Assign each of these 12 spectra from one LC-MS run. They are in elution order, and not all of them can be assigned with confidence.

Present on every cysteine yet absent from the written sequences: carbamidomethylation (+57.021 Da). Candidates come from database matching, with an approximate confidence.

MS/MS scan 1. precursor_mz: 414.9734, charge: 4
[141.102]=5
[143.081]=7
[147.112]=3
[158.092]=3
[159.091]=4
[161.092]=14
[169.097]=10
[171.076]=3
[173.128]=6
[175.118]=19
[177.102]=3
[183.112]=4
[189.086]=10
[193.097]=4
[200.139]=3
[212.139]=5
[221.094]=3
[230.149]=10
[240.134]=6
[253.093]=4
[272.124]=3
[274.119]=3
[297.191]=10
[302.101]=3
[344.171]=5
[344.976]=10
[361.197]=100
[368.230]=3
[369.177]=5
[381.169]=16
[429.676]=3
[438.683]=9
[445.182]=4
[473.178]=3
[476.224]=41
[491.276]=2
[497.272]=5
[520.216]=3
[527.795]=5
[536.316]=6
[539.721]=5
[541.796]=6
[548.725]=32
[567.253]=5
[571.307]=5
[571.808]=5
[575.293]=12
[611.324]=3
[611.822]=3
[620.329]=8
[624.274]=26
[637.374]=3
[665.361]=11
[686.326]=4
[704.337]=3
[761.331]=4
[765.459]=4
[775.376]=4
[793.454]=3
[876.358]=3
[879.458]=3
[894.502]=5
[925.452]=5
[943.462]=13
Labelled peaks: internal PA-28 at 141.102 | internal AA at 143.081 | y1-17 at 158.092 | immonium W at 159.091 | a2 at 161.092 | internal PA at 169.097 | b2-18 at 171.076 | y1 at 175.118 | b2 at 189.086 | internal AK at 200.139 | internal TK-18 at 212.139 | internal TK at 230.149 | internal PAA at 240.134 | b3-18 at 272.124 | internal KPA at 297.191 | y2-17 at 344.171 | y2 at 361.197 | internal AKPA at 368.230 | internal PAAE at 369.177 | y3 at 476.224 | b5-18 at 497.272 | internal PAKPAA at 536.316 | b11(2+) at 541.796 | y10(2+) at 571.808 | y4 at 575.293 | y11-18(2+) at 611.324 | y11-17(2+) at 611.822 | y11(2+) at 620.329 | y5-18 at 686.326 | y5 at 704.337 | y6 at 775.376 | b8-18 at 793.454 | y8-18 at 925.452 | y8 at 943.462
Proposed peptides:
  TSTKPAKPAAEVDWR (99%)
Modified residues: none; Elemental formula: C73H117N21O23; Termini: one end was not made by the enzyme

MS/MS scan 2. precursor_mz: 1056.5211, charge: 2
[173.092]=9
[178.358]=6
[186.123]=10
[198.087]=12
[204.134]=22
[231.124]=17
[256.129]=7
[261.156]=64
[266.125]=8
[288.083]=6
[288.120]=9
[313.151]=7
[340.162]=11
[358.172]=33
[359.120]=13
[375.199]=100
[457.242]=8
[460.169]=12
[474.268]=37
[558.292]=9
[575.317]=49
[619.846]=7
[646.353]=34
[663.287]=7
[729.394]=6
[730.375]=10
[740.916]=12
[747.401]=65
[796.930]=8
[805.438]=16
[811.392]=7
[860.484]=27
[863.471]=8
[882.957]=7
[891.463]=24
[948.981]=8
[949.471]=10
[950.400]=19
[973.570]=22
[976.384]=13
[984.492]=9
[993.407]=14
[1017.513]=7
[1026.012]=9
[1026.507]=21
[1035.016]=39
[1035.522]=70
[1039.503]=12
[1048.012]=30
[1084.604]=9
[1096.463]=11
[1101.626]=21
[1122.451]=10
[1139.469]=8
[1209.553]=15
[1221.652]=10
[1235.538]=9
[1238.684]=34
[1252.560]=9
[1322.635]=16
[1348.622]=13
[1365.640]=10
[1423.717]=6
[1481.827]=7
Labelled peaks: no ion series assigned
Proposed peptides: no reliable match

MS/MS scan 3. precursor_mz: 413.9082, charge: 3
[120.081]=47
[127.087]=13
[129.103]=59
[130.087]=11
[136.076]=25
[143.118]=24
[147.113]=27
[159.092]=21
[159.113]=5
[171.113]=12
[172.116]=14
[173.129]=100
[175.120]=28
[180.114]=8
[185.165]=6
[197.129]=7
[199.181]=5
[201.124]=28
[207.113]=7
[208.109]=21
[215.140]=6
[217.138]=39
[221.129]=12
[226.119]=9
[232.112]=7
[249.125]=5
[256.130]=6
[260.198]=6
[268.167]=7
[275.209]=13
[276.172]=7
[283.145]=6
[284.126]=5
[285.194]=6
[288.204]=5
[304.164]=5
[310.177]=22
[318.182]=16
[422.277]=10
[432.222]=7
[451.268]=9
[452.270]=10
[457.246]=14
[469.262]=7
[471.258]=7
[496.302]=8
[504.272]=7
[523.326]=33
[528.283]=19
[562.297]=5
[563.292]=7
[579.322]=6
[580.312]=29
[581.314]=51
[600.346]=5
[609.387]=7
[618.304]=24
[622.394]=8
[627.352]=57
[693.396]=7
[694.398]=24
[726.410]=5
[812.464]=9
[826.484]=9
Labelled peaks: immonium F at 120.081 | a1 at 129.103 | y1-17 at 130.087 | y1 at 147.113 | b2-17 at 268.167 | y2 at 275.209 | b2 at 285.194 | y3 at 422.277 | y8-18(2+) at 469.262 | b4 at 471.258 | y4 at 523.326 | y5 at 622.394 | y7 at 826.484
Proposed peptides:
  [Carbamyl]-IKEGFVTFKK (65%)
  IK[Carbamyl]EGFVTFKK (20%)
  anything else (15%)
The doubt is over which residue is modified.

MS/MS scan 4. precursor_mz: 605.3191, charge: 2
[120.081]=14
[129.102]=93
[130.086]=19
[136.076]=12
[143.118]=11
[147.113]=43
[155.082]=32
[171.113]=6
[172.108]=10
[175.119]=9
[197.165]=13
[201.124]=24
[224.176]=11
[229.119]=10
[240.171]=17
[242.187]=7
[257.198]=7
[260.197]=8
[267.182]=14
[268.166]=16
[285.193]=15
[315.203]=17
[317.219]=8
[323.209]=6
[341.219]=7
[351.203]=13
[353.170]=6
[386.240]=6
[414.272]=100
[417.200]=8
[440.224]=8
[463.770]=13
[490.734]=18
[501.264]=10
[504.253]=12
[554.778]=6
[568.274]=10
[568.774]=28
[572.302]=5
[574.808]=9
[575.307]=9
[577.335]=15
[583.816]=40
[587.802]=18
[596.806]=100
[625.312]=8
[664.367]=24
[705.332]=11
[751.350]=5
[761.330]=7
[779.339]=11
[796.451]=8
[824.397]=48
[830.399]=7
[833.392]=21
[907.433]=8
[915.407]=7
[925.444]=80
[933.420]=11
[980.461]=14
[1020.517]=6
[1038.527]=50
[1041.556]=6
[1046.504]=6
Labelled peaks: y1-18 at 129.102 | y1-17 at 130.086 | immonium Y at 136.076 | internal GI-28 at 143.118 | y1 at 147.113 | internal PG at 155.082 | internal GI at 171.113 | b1 at 172.108 | y2-18 at 242.187 | a2 at 257.198 | y2 at 260.197 | b2-18 at 267.182 | b2-17 at 268.166 | b2 at 285.193 | y3 at 317.219 | b3 at 386.240 | y4 at 414.272 | y5 at 577.335 | p-17(2+) at 596.806 | y6 at 664.367 | b6-17 at 779.339 | y7 at 824.397 | y8-18 at 907.433 | y8 at 925.444 | b8-17 at 933.420 | y9-18 at 1020.517 | y9 at 1038.527 | b9-17 at 1046.504
Proposed peptides:
  [Carbamyl]-KLTCSYPGIK (90%)
Modified residues: carbamylation on the N-terminus; Elemental formula: C53H88N14O16S

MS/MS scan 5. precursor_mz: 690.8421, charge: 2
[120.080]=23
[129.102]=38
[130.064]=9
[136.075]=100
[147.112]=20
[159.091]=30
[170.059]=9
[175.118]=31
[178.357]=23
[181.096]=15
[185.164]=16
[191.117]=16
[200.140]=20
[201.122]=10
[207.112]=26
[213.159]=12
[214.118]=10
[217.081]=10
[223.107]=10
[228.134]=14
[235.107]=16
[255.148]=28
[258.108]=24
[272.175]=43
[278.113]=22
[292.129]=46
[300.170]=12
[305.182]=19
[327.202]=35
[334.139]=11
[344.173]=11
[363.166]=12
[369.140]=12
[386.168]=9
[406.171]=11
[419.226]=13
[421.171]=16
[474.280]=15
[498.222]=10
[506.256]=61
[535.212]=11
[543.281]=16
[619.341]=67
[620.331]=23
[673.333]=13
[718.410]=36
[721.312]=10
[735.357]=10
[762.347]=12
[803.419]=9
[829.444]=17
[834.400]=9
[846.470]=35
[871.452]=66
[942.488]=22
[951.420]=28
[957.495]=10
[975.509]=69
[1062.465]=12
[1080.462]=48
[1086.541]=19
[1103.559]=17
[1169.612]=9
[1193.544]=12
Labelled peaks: y1-18 at 129.102 | immonium Y at 136.075 | y1 at 147.112 | y2-18 at 200.140 | y2-17 at 201.122 | b2 at 278.113 | y3 at 305.182 | internal QEQ at 386.168 | b3 at 406.171 | y4 at 419.226 | internal YQE at 421.171 | y5 at 506.256 | b4 at 535.212 | y10-18(2+) at 543.281 | y6 at 619.341 | y7 at 718.410 | b6 at 762.347 | y8-17 at 829.444 | y8 at 846.470 | y9-18 at 957.495 | y9 at 975.509 | y10-17 at 1086.541 | y10 at 1103.559
Proposed peptides:
  [Carbamyl]-AYQEQVLSNSAK (80%)
  anything else (20%)

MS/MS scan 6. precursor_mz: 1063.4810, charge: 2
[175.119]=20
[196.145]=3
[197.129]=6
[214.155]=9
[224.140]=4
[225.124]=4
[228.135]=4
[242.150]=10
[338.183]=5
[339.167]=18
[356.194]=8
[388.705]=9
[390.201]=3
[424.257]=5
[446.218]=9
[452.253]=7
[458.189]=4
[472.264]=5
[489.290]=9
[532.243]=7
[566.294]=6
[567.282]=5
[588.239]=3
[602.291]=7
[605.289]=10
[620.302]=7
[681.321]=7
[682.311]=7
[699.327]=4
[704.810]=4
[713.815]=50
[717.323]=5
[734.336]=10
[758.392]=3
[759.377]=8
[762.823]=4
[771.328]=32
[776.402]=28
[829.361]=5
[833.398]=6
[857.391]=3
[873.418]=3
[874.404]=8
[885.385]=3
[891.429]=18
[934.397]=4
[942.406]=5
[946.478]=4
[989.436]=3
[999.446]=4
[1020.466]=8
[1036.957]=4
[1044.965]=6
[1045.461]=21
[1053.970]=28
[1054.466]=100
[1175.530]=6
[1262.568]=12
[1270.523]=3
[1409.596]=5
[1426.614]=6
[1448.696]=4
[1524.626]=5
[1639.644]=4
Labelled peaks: y1 at 175.119 | a2 at 214.155 | b2-18 at 224.140 | b2-17 at 225.124 | internal LN at 228.135 | b2 at 242.150 | b3-18 at 338.183 | b3-17 at 339.167 | b3 at 356.194 | b4-17 at 452.253 | internal NLDD at 458.189 | y4-17 at 472.264 | y4 at 489.290 | y10(2+) at 532.243 | b5-18 at 566.294 | b5-17 at 567.282 | b6-18 at 681.321 | b6-17 at 682.311 | b6 at 699.327 | y13-18(2+) at 704.810 | y13(2+) at 713.815 | y7-18 at 758.392 | y7-17 at 759.377 | y14(2+) at 771.328 | y7 at 776.402 | y8-18 at 873.418 | y8-17 at 874.404 | y16(2+) at 885.385 | y8 at 891.429 | y17(2+) at 942.406 | y9-17 at 989.436 | p-18(2+) at 1053.970 | p-17(2+) at 1054.466 | y13-17 at 1409.596 | y13 at 1426.614 | y14-17 at 1524.626 | y15-17 at 1639.644
Proposed peptides:
  QLNLDDFSEGDDSAESARR as its M+1 isotope (99%)
Modified residues: none; Elemental formula: C85H133N27O37

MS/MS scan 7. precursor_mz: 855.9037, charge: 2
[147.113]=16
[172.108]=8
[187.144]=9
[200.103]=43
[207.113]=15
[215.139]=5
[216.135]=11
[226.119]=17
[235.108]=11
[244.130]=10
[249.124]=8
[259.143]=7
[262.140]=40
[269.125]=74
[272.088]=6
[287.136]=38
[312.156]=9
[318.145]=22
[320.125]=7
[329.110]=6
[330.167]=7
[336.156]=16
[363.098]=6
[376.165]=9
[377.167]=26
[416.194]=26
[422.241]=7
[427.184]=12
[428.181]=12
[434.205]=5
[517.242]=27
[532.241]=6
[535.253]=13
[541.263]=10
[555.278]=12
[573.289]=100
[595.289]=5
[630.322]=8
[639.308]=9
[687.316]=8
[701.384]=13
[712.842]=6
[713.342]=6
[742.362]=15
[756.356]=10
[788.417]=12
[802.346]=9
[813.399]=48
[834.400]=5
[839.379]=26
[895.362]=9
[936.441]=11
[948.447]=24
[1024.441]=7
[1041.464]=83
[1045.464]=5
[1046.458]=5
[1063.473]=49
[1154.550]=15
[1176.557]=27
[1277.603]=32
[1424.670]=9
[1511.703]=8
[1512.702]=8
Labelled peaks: y1 at 147.113 | a2 at 172.108 | internal TI-28 at 187.144 | b2 at 200.103 | internal SF-28 at 207.113 | internal TI at 215.139 | internal SK at 216.135 | internal SF at 235.108 | y2-18 at 244.130 | internal FT at 249.124 | a3 at 259.143 | y2 at 262.140 | b3-18 at 269.125 | b3 at 287.136 | internal PVD at 312.156 | internal SFT-18 at 318.145 | internal TID at 330.167 | internal SFT at 336.156 | internal DCS at 363.098 | internal CSK at 376.165 | y3 at 377.167 | b4-18 at 416.194 | internal PVDD at 427.184 | b4 at 434.205 | b5-18 at 517.242 | y9(2+) at 532.241 | b5 at 535.253 | y5-18 at 555.278 | y5 at 573.289 | b6-18 at 630.322 | y11(2+) at 639.308 | y6 at 701.384 | y12(2+) at 712.842 | y12(2+) iso1 at 713.342 | y13(2+) at 756.356 | y7 at 788.417 | y8 at 948.447 | y9-18 at 1045.464 | y9-18 iso1 at 1046.458 | y9 at 1063.473 | y10 at 1176.557 | y11 at 1277.603 | y12 at 1424.670 | y13 at 1511.703 | y13 iso1 at 1512.702
Proposed peptides:
  [Carbamyl]-GVSFTIDCSKPVDDK (85%)
  anything else (15%)
Modified residues: carbamylation on the N-terminus; Elemental formula: C72H115N19O27S

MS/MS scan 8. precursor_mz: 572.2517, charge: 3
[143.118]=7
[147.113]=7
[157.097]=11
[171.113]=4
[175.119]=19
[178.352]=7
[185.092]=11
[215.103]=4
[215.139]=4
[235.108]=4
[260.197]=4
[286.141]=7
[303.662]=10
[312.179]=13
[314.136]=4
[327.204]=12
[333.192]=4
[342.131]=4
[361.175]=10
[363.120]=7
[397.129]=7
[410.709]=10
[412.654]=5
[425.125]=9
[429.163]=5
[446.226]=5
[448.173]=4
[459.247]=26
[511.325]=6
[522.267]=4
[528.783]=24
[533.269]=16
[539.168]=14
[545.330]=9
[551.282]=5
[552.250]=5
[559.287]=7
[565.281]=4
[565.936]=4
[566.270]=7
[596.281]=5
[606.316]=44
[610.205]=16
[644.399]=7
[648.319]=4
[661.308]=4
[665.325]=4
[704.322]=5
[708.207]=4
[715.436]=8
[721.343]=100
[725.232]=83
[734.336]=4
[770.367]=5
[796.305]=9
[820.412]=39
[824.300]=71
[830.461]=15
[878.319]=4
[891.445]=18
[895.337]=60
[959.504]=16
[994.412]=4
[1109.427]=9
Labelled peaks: internal VA-28 at 143.118 | internal VA at 171.113 | y1 at 175.119 | internal DV at 215.103 | internal ADV at 286.141 | y4(2+) at 303.662 | y2 at 312.179 | y5(2+) at 361.175 | b7(2+) at 363.120 | y6(2+) at 410.709 | b8(2+) at 412.654 | y7(2+) at 446.226 | b9(2+) at 448.173 | y3 at 459.247 | b5 at 539.168 | y4 at 606.316 | b6 at 610.205 | y5-17 at 704.322 | b7-17 at 708.207 | y5 at 721.343 | b7 at 725.232 | y13(2+) at 734.336 | a8 at 796.305 | y6 at 820.412 | b8 at 824.300 | b9-17 at 878.319 | y7 at 891.445 | b9 at 895.337 | b10 at 994.412 | b11 at 1109.427
Proposed peptides:
  CSGHN[Ammonia-loss]ADVAVDFFHR (55%)
  anything else (45%)

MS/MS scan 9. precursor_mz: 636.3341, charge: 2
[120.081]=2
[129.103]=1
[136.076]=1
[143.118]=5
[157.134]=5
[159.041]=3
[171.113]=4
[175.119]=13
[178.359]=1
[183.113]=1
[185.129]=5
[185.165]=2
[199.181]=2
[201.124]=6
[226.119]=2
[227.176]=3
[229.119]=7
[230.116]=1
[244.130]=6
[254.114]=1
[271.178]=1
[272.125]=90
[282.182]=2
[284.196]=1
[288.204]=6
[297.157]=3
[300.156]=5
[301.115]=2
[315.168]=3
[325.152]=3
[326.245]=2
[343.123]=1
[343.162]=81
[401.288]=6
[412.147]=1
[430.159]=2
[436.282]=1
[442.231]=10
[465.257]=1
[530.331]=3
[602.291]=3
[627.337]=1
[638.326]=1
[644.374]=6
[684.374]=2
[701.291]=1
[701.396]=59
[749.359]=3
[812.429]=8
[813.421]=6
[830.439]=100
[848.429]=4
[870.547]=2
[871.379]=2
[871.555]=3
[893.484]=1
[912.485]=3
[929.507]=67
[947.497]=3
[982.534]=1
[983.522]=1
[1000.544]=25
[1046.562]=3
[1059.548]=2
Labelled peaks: internal AV-28 at 143.118 | internal LA-28 at 157.134 | b1 at 159.041 | internal AV at 171.113 | y1 at 175.119 | internal LA at 185.129 | internal II-28 at 199.181 | internal VE-28 at 201.124 | internal II at 227.176 | internal VE at 229.119 | a2 at 244.130 | b2-18 at 254.114 | y2-17 at 271.178 | b2 at 272.125 | internal LAV at 284.196 | y2 at 288.204 | internal AVE at 300.156 | internal EGN at 301.115 | a3 at 315.168 | b3-18 at 325.152 | b3 at 343.162 | y3 at 401.288 | internal EGNE at 430.159 | b4 at 442.231 | y8(2+) at 465.257 | y4 at 530.331 | y5 at 644.374 | y6-17 at 684.374 | y6 at 701.396 | y7-18 at 812.429 | y7 at 830.439 | b8 at 871.379 | y8-17 at 912.485 | y8 at 929.507 | y9-18 at 982.534 | y9-17 at 983.522 | y9 at 1000.544
Proposed peptides:
  [Carbamyl]-DLAVEGNEIIR (85%)
  anything else (15%)
Modified residues: carbamylation on the N-terminus; Elemental formula: C53H90N16O20

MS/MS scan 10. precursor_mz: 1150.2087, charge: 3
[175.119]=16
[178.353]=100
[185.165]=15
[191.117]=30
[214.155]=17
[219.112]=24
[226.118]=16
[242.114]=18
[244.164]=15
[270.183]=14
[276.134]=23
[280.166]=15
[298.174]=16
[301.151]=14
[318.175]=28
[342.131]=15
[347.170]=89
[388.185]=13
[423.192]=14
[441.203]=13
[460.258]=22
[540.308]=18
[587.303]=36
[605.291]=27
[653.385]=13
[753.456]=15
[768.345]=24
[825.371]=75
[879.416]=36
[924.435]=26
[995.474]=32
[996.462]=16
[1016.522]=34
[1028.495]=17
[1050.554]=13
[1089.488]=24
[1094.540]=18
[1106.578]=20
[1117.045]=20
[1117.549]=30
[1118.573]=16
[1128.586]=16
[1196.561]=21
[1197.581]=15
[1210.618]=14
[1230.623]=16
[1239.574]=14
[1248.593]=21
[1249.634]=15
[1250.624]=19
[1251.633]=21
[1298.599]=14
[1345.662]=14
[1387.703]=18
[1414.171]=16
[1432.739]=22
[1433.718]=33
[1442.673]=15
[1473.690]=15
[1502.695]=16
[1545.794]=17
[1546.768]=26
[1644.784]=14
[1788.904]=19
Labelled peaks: a2 at 191.117 | b2 at 219.112 | y3-17 at 301.151 | y3 at 318.175 | b3 at 347.170 | b4 at 460.258 | y6 at 605.291 | y7 at 768.345 | y8 at 825.371 | y9 at 924.435 | y10 at 995.474 | y11 at 1094.540 | y22(2+) at 1117.045 | y22(2+) iso1 at 1117.549 | b11-18 at 1197.581 | y24-17(2+) at 1239.574 | y13 at 1250.624 | y13 iso1 at 1251.633 | y14 at 1387.703 | y15 at 1502.695
Proposed peptides:
  AFQLYSSGVFDGLCGTELDHGVVAVGYGTENGK as its M+1 isotope (90%)
Modified residues: only the fixed ones; Elemental formula: C152H227N39O51S

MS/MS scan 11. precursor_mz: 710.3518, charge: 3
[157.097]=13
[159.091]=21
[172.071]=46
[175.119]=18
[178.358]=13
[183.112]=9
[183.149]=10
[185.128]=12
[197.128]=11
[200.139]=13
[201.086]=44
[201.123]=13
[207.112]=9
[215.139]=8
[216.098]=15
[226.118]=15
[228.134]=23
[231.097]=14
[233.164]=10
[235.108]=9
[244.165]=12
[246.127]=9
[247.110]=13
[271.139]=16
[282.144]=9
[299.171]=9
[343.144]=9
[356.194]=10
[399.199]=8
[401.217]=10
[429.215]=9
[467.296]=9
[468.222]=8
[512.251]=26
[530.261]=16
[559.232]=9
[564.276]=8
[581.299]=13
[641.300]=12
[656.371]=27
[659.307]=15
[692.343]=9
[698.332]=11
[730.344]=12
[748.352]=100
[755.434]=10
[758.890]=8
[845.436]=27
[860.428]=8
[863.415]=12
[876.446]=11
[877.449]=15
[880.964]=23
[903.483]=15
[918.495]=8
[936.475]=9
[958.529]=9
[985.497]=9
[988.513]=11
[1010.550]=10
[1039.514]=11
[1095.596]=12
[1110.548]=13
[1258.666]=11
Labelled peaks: b1 at 172.071 | y2-18 at 201.086 | b2 at 271.139 | internal PPS at 282.144 | b3 at 399.199 | internal PPSF at 429.215 | internal PPSFT at 530.261 | b4 at 559.232 | internal PPSFTE at 659.307 | y7-18 at 730.344 | y7 at 748.352 | y8 at 876.446 | y9 at 1039.514 | y10 at 1110.548
Proposed peptides:
  [Carbamyl]-QVQCISFIAYKPPSFTEA (40%)
  anything else (60%)

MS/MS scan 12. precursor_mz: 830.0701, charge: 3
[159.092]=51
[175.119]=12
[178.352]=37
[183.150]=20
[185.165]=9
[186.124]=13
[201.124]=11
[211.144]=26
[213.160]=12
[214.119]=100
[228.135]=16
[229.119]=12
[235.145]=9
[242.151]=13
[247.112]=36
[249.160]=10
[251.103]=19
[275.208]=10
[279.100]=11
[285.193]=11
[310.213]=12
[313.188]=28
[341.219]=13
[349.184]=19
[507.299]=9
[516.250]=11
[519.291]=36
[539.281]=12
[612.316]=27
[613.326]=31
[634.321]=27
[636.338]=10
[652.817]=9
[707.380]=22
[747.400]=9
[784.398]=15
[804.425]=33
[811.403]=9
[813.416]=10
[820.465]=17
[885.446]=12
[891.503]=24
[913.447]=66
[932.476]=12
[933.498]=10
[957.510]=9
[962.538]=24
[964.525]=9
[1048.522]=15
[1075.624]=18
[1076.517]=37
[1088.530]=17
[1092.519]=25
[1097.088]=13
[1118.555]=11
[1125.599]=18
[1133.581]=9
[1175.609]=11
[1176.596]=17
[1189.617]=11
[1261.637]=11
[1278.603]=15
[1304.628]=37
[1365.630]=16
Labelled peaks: immonium W at 159.092 | y1 at 175.119 | a2 at 186.124 | b2 at 214.119 | a3 at 285.193 | internal LVP at 310.213 | b3 at 313.188 | y3 at 349.184 | y5 at 519.291 | y6 at 634.321 | y7 at 747.400 | y8 at 804.425 | y9 at 932.476 | y20(2+) at 1088.530 | y10 at 1092.519 | y11 at 1278.603 | y12 at 1365.630
Proposed peptides:
  [Carbamyl]-GLVPLVGSNNESWCQGLDGLSSR (85%)
  anything else (15%)
Modified residues: carbamylation on the N-terminus; Elemental formula: C104H166N32O37S

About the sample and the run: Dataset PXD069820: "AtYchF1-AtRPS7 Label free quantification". The material is from Arabidopsis thaliana. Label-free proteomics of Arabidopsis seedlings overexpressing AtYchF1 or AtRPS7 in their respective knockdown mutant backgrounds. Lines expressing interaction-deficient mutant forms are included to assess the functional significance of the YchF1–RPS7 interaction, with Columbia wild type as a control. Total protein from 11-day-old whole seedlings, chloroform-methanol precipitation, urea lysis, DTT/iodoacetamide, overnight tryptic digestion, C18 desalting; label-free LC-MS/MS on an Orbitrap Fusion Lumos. Sample conditions: material: whole seedlings; time: 11 days old. The digest was prepared with trypsin. These are HCD spectra acquired on Orbitrap Fusion Lumos.